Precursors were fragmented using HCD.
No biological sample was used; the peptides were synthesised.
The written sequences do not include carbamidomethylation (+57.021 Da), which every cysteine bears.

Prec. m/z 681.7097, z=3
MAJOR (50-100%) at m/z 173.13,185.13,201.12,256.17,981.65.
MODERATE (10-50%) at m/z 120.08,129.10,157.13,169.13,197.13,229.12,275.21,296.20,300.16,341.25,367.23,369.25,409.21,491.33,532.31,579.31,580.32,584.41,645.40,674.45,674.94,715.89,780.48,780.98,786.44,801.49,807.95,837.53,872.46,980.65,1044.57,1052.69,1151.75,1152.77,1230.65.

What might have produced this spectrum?
1) SLVEAISLWNEGVLAADKK (almost certain)

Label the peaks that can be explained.
275.21 [y2]; 532.31 [y5]; 645.40 [y6]; 801.49 [y8]; 1044.57 [y10]; 1230.65 [y11]; 715.89 [y13²⁺]; 807.95 [y15²⁺]; 872.46 [y16²⁺]; 201.12 [b2]; 129.10 [y1-H2O]; 173.13 [a2]; 256.17 [int. LAA]; 300.16 [int. VEA]

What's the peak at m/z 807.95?
The identity of the m/z 807.95 peak is y15²⁺: the last 15 residues (AISLWNEGVLAADKK), charge 2+.

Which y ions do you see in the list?
y2, y5, y6, y8, y10, y11, y13, y15 and y16.

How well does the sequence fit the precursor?
Using the theoretical m/z of 681.7089, one obtains an error of +1.2 ppm.